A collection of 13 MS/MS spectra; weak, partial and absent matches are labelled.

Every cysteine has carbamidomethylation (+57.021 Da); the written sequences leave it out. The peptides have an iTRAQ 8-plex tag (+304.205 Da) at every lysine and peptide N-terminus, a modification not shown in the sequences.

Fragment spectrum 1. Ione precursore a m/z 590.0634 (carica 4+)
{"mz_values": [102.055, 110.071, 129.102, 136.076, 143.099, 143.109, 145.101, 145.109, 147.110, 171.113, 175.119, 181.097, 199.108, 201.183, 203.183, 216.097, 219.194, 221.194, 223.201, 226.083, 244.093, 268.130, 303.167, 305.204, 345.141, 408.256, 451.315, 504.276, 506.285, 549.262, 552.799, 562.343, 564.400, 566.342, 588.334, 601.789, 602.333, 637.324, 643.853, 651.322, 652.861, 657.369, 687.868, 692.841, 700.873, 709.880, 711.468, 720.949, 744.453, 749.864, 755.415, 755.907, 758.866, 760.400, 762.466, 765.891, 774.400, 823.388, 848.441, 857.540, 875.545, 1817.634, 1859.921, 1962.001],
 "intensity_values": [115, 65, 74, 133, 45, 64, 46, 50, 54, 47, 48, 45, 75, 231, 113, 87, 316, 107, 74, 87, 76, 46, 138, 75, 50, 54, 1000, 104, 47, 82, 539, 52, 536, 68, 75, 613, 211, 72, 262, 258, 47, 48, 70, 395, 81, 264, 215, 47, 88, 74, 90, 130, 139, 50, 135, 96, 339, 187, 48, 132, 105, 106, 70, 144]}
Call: LRTAS(+79.97)SSDVTNEFLK with an M+1 precursor
Match probability: 0.65
Close rivals: LRT(+79.97)ASSSDVTNEFLK with an M+1 precursor, probability 0.20; LRTASSS(+79.97)DVTNEFLK with an M+1 precursor, probability 0.10; LRTASS(+79.97)SDVTNEFLK with an M+1 precursor, probability 0.05
Observed mass: 2356.224 Da (M+1 peak)
Annotation for the first candidate:
451.315,y1
564.400,y2
711.468,y3
601.789,b8^2+
651.322,b9^2+
758.866,b11^2+
823.388,b12^2+
408.256,b5-H3PO4^2+
552.799,b8-H3PO4^2+
602.333,b9-H3PO4^2+
652.861,b10-H3PO4^2+
692.841,b10-H2O^2+
709.880,b11-H3PO4^2+
749.864,b11-H2O^2+
774.400,b12-H3PO4^2+
216.097,internal-TN
226.083,internal-NE-H2O
244.093,internal-NE
345.141,internal-TNE
102.055,E immonium

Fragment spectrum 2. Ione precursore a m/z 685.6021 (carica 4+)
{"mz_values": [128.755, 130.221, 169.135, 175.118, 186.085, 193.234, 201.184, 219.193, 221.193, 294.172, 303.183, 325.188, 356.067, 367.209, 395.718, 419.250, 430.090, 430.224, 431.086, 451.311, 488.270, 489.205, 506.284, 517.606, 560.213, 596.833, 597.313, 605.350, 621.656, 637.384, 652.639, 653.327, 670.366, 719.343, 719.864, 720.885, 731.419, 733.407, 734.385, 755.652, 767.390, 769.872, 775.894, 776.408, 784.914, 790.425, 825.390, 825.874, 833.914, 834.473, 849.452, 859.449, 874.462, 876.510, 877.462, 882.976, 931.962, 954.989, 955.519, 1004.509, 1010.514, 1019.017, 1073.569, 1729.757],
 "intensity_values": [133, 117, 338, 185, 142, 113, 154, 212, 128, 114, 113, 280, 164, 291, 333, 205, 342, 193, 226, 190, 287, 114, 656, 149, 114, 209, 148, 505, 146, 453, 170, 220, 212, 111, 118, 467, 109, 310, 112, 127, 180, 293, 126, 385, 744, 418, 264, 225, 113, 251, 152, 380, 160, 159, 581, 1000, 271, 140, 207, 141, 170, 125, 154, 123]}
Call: NSVQGSPVQTFTQEGS(+79.97)TKR
Match probability: 0.65
Close rivals: NSVQGSPVQTFTQEGST(+79.97)KR, probability 0.30
Observed mass: 2738.379 Da
Annotation for the first candidate:
175.118,y1
719.343,y9^2+
769.872,y10^2+
833.914,y11^2+
931.962,y13^2+
419.250,b1
506.284,b2
605.350,b3
733.407,b4
790.425,b5
877.462,b6
1073.569,b8
596.833,y8-H3PO4^2+
670.366,y9-H3PO4^2+
720.885,y10-H3PO4^2+
784.914,y11-H3PO4^2+
825.390,y11-NH3^2+
882.976,y13-H3PO4^2+
954.989,y15-H3PO4^2+
1019.017,y16-H3PO4^2+
488.270,b2-H2O
859.449,b6-H2O
186.085,internal-QG
325.188,internal-PVQ

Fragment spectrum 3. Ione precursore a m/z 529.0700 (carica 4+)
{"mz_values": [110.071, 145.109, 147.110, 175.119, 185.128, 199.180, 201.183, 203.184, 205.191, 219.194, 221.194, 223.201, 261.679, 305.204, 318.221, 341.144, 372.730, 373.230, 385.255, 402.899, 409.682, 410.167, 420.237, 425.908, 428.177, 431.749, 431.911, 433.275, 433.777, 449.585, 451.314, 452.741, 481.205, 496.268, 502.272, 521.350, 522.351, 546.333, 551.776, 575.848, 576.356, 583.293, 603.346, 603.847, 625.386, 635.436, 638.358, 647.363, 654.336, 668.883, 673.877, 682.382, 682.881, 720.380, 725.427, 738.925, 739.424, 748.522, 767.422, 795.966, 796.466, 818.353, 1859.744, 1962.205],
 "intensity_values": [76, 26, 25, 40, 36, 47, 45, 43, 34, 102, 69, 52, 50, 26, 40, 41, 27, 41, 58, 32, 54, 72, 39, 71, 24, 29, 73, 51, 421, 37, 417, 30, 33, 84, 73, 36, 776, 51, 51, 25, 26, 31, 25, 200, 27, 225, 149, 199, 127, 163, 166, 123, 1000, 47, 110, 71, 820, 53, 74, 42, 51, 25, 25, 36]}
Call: EKPQDSALIAK with an M+1 precursor
Match probability: 0.99
Theoretical neutral mass: 2111.2718 Da
Backbone bonds with an ion: 8 of 10
Observed mass: 2112.251 Da (M+1 peak)
Order not shown by the fragments: E1-K2, P3-Q4
Annotation:
451.314,y1
522.351,y2
261.679,y2^2+
635.436,y3
318.221,y3^2+
748.522,y4
433.777,b2^2+
546.333,b4^2+
603.847,b5^2+
647.363,b6^2+
682.881,b7^2+
739.424,b8^2+
795.966,b9^2+
638.358,b6-H2O^2+
673.877,b7-H2O^2+
185.128,internal-AL
341.144,internal-PQD
428.177,internal-PQDS
796.466,b9^2+ 13C

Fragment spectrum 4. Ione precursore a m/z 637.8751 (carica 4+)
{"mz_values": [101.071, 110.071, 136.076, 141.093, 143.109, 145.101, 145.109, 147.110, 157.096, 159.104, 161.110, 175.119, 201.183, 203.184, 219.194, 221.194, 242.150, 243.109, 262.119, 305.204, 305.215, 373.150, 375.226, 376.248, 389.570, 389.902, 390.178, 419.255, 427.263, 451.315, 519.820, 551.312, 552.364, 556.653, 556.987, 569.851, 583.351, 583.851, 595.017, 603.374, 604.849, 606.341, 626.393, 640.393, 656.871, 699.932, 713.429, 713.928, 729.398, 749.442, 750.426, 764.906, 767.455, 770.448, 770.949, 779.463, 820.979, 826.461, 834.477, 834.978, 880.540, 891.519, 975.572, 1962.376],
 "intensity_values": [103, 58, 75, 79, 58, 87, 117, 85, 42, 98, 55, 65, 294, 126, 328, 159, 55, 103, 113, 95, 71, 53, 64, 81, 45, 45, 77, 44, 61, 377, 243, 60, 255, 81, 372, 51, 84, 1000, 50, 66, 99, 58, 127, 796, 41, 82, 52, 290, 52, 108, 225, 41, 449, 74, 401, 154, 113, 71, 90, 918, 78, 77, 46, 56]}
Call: ATEKQIFNQIQSTK
Match probability: 0.99
Theoretical neutral mass: 2547.4789 Da
Backbone bonds with an ion: 11 of 13
Observed mass: 2547.471 Da
Order not shown by the fragments: T2-E3, Q11-S12
Annotation:
451.315,y1
552.364,y2
767.455,y4
880.540,y5
376.248,b1
606.341,b3
519.820,b4^2+
583.851,b5^2+
640.393,b6^2+
713.928,b7^2+
770.949,b8^2+
834.978,b9^2+
891.519,b10^2+
749.442,y4-H2O
750.426,y4-NH3
375.226,y4-H2O^2+
826.461,b9-NH3^2+
242.150,internal-QI
243.109,internal-NQ
262.119,internal-FN
390.178,internal-FNQ
101.071,Q immonium
305.215,whole tag

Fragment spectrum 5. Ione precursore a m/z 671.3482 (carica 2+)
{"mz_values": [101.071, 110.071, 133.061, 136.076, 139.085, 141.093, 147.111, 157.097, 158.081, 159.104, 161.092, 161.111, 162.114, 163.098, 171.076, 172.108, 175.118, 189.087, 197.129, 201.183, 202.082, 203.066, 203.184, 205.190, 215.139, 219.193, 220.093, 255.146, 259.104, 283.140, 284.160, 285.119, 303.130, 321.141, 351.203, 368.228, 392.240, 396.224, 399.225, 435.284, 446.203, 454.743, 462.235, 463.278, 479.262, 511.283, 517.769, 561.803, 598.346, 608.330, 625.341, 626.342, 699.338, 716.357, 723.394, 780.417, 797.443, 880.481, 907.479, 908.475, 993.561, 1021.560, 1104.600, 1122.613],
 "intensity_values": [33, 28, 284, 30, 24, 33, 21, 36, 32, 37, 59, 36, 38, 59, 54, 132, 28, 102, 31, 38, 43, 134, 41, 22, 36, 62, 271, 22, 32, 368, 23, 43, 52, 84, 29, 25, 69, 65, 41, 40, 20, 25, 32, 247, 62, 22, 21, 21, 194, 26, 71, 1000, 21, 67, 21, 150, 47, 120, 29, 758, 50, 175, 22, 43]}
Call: SAYPGQITSN
Match probability: 0.99
Theoretical neutral mass: 1340.6879 Da
Backbone bonds with an ion: 9 of 9
Observed mass: 1340.682 Da
Order not shown by the fragments: none
Annotation:
133.061,y1
220.093,y2
321.141,y3
716.357,y7
392.240,b1
463.278,b2
626.342,b3
723.394,b4
780.417,b5
908.475,b6
1021.560,b7
1122.613,b8
202.082,y2-H2O
203.066,y2-NH3
303.130,y3-H2O
699.338,y7-NH3
608.330,b3-H2O
1104.600,b8-H2O
435.284,a2
598.346,a3
880.481,a6
993.561,a7
161.092,internal-TS-CO
171.076,internal-TS-H2O
189.087,internal-TS
197.129,internal-IT-H2O
215.139,internal-IT
283.140,internal-PGQ
396.224,internal-PGQI
446.203,internal-YPGQ
101.071,Q immonium
136.076,Y immonium

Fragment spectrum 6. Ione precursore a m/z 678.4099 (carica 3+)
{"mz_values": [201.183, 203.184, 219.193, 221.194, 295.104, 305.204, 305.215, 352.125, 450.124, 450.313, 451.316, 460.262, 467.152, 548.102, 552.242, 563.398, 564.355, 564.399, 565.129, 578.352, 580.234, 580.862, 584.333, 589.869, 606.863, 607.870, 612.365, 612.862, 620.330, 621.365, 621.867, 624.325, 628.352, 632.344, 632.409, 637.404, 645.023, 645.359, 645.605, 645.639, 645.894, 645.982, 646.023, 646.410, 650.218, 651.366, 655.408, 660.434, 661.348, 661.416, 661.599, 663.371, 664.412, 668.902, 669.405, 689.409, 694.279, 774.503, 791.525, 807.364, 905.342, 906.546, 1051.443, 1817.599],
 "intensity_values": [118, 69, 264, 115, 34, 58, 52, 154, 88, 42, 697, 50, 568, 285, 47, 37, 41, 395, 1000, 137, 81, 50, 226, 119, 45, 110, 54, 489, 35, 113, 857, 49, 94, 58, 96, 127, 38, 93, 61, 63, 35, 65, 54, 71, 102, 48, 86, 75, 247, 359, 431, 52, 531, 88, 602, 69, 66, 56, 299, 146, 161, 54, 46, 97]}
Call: none found
Observed mass: 2032.208 Da

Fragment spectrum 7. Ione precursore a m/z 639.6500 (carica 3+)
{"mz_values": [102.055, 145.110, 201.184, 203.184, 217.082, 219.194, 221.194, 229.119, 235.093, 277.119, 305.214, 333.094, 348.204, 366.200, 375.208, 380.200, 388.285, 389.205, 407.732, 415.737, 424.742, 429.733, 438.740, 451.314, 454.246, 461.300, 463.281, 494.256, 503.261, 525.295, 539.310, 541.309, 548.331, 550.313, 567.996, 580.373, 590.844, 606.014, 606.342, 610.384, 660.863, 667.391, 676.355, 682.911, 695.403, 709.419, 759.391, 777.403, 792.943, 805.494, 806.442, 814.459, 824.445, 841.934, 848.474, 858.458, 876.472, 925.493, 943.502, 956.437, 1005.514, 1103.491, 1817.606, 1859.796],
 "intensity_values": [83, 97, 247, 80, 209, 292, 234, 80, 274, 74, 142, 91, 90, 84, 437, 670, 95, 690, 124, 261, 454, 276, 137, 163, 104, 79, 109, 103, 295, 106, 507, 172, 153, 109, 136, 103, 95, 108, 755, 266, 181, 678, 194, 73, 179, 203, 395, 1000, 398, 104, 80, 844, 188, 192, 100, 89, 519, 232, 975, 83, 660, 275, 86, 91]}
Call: SASGS(+79.97)TVEFKDT
Match probability: 0.80
Close rivals: SASGST(+79.97)VEFKDT, probability 0.10; SAS(+79.97)GSTVEFKDT, probability 0.05
Observed mass: 1915.928 Da
Annotation for the first candidate:
235.093,y2
667.391,y3
814.459,y4
407.732,y4^2+
943.502,y5
463.281,b2
550.313,b3
1103.491,b8
841.934,b10^2+
102.055,y1-H2O
217.082,y2-H2O
925.493,y5-H2O
676.355,b5-H3PO4
777.403,b6-H3PO4
876.472,b7-H3PO4
956.437,b7-H2O
1005.514,b8-H3PO4
792.943,b10-H3PO4^2+
229.119,internal-VE
277.119,internal-EF
548.331,internal-KD
580.373,internal-FK
695.403,internal-FKD
709.419,internal-EFK
824.445,internal-EFKD
305.214,whole tag

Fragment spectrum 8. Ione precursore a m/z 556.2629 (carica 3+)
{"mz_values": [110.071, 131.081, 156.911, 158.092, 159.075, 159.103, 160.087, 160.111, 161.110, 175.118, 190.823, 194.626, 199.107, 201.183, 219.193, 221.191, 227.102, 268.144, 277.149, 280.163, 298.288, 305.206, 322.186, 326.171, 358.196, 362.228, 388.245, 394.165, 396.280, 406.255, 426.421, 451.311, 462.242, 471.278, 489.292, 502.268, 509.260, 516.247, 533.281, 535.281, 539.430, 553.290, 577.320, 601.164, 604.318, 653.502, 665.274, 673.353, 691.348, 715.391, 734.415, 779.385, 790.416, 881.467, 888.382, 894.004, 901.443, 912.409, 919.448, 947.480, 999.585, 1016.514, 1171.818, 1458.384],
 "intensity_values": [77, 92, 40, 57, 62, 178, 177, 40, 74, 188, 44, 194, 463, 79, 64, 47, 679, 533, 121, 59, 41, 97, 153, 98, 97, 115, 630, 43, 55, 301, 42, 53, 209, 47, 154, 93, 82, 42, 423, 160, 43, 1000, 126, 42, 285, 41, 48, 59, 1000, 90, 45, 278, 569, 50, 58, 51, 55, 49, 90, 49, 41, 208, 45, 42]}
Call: TM(+15.99)PEVSAAAS(+79.97)FR
Match probability: 0.99
Theoretical neutral mass: 1665.7740 Da
Backbone bonds with an ion: 5 of 11
Observed mass: 1665.767 Da
Order not shown by the fragments: P3-E4, V5-S10
Annotation:
175.118,y1
322.186,y2
888.382,y8
406.255,b1
553.290,b2
779.385,b4
158.092,y1-NH3
462.242,y4-H3PO4
533.281,y5-H3PO4
604.318,y6-H3PO4
691.348,y7-H3PO4
790.416,y8-H3PO4
919.448,y9-H3PO4
1016.514,y10-H3PO4
489.292,b2-CH4SO
535.281,b2-H2O
715.391,b4-CH4SO
947.480,b6-H2O
131.081,internal-SA-CO
159.075,internal-SA
199.107,internal-PE-CO
227.102,internal-PE
326.171,internal-PEV
305.206,whole tag

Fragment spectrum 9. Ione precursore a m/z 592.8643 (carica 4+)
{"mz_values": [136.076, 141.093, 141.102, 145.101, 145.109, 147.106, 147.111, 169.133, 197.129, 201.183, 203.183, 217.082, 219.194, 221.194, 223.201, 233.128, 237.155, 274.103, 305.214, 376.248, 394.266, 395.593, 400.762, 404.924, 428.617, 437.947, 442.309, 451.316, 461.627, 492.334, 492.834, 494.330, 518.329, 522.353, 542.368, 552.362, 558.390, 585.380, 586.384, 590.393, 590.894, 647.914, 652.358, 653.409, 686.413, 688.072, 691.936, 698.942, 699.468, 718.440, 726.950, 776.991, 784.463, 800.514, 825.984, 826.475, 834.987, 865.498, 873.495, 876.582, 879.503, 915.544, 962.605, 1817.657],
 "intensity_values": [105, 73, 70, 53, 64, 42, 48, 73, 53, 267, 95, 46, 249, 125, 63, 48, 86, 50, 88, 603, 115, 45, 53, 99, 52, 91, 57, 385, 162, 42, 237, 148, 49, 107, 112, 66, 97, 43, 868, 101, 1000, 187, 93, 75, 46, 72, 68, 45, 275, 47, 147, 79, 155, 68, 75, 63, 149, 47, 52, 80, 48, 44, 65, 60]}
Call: APLITDGTNPVTKK with an M+1 precursor
Match probability: 0.99
Theoretical neutral mass: 2366.4301 Da
Backbone bonds with an ion: 11 of 13
Observed mass: 2367.428 Da (M+1 peak)
Order not shown by the fragments: P2-L3, G7-T8
Annotation:
451.316,y1
442.309,y2^2+
492.834,y3^2+
542.368,y4^2+
590.894,y5^2+
394.266,y5^3+
647.914,y6^2+
726.950,y8^2+
784.463,y9^2+
834.987,y10^2+
376.248,b1
586.384,b3
699.468,b4
800.514,b5
915.544,b6
718.440,y8-NH3^2+
825.984,y10-H2O^2+
826.475,y10-NH3^2+
558.390,a3
169.133,internal-PV-CO
197.129,internal-PV
217.082,internal-TD
274.103,internal-TDG
305.214,whole tag

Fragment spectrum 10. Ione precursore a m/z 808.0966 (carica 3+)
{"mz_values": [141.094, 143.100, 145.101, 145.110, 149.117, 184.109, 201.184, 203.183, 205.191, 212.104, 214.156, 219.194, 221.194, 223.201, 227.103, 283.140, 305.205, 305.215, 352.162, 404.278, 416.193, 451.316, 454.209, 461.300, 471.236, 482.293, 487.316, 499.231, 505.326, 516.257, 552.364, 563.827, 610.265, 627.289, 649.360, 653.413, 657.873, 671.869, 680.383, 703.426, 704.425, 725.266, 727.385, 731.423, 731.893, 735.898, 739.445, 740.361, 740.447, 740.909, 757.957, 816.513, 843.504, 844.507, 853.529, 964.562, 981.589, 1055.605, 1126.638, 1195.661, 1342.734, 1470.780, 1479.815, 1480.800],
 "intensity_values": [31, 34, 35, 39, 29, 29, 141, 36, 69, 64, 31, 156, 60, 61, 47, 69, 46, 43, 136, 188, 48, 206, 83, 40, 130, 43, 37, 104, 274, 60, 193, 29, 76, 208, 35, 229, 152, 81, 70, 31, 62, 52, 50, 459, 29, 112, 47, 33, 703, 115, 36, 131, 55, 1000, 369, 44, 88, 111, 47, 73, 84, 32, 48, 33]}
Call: VTPEIPNAS(+79.97)FQISTTK with an M+1 precursor
Match probability: 0.99
Theoretical neutral mass: 2420.2814 Da
Backbone bonds with an ion: 12 of 15
Observed mass: 2421.268 Da (M+1 peak)
Order not shown by the fragments: P3-E4, P6-N7, S9-F10
Annotation:
451.316,y1
552.364,y2
653.413,y3
740.447,y4
853.529,y5
981.589,y6
404.278,b1
505.326,b2
731.423,b4
844.507,b5
1055.605,b7
1126.638,b8
964.562,y6-NH3
482.293,y6-H2O^2+
1479.815,y11-H3PO4
487.316,b2-H2O
1195.661,b9-H3PO4
1342.734,b10-H3PO4
1470.780,b11-H3PO4
703.426,a4
816.513,a5
184.109,internal-PN-CO
212.104,internal-PN
227.103,internal-PE
283.140,internal-PNA
725.266,internal-PNAS(+79.97)FQ
305.215,whole tag
704.425,a4 13C
1480.800,y11-H3PO4 13C

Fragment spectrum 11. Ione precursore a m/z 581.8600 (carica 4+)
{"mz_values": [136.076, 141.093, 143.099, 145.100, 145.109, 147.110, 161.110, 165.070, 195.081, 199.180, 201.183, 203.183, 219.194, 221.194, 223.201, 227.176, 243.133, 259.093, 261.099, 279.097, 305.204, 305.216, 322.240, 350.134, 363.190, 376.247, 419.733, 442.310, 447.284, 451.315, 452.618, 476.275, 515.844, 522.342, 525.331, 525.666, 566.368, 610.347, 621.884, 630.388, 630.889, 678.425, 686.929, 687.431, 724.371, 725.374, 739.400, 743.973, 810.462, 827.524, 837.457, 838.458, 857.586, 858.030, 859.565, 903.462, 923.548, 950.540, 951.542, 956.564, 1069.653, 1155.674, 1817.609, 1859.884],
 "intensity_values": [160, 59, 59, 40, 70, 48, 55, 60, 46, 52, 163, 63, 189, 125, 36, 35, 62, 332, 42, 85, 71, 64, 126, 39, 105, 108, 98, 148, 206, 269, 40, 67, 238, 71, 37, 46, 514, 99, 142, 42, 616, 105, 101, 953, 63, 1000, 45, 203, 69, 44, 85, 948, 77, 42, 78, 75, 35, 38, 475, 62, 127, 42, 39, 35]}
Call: AAYDLILETFKK
Match probability: 0.90
Theoretical neutral mass: 2323.3919 Da
Backbone bonds with an ion: 11 of 11
Observed mass: 2323.411 Da
Order not shown by the fragments: none
Annotation:
451.315,y1
442.310,y2^2+
515.844,y3^2+
566.368,y4^2+
630.889,y5^2+
687.431,y6^2+
743.973,y7^2+
858.030,y9^2+
376.247,b1
447.284,b2
610.347,b3
725.374,b4
838.458,b5
951.542,b6
621.884,y5-H2O^2+
678.425,y6-H2O^2+
810.462,a5
923.548,a6
199.180,internal-LI-CO
227.176,internal-LI
243.133,internal-LE
279.097,internal-YD
350.134,internal-AYD
136.076,Y immonium
305.216,whole tag

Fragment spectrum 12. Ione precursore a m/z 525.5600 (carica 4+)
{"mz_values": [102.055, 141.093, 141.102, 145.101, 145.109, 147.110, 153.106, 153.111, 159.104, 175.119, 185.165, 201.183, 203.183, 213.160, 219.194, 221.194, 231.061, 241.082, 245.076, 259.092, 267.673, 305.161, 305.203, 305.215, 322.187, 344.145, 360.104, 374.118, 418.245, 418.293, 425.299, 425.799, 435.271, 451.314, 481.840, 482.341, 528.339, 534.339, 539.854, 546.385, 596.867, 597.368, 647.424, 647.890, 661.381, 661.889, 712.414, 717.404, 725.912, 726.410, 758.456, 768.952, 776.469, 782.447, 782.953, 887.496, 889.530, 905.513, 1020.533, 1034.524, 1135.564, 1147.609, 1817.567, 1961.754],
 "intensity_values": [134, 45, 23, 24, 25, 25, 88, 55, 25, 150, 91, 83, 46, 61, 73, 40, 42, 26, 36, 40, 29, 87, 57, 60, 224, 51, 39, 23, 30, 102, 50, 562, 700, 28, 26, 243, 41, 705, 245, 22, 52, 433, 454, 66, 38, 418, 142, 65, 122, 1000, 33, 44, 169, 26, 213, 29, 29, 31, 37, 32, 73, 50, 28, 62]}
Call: IKIDDEELVLFR with an M+1 precursor
Match probability: 0.99
Theoretical neutral mass: 2097.2295 Da
Backbone bonds with an ion: 11 of 11
Observed mass: 2098.211 Da (M+1 peak)
Order not shown by the fragments: none
Annotation:
175.119,y1
322.187,y2
435.271,y3
534.339,y4
267.673,y4^2+
647.424,y5
776.469,y6
905.513,y7
1020.533,y8
1135.564,y9
418.293,b1
425.799,b2^2+
482.341,b3^2+
539.854,b4^2+
597.368,b5^2+
661.889,b6^2+
726.410,b7^2+
782.953,b8^2+
305.161,y2-NH3
418.245,y3-NH3
758.456,y6-H2O
887.496,y7-H2O
717.404,b7-H2O^2+
185.165,internal-LV-CO
213.160,internal-LV
231.061,internal-DD
241.082,internal-EE-H2O
245.076,internal-DE
259.092,internal-EE
344.145,internal-IDD
360.104,internal-DDE
374.118,internal-DEE
546.385,internal-KI
102.055,E immonium
305.215,whole tag

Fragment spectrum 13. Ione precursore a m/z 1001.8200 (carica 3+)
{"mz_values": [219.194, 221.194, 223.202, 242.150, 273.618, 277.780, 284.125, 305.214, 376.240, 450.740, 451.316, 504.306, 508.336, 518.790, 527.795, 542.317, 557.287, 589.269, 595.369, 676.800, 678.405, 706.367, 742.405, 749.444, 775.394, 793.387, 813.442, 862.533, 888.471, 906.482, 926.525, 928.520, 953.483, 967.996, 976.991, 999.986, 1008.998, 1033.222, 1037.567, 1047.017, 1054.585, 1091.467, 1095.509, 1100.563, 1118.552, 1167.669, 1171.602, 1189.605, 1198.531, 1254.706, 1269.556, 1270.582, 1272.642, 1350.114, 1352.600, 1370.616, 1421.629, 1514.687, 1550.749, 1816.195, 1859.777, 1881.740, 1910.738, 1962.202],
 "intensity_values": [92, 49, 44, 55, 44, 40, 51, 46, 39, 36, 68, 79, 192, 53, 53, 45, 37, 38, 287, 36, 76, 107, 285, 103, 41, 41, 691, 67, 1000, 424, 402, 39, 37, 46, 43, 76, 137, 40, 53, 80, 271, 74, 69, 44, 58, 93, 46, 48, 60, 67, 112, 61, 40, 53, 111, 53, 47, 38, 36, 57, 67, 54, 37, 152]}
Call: no peptide assigned
Observed mass: 3002.438 Da

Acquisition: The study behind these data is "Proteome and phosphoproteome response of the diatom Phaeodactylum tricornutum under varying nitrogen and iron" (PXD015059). Sample origin: Phaeodactylum tricornutum. Analysis was carried out on LTQ Orbitrap Velos.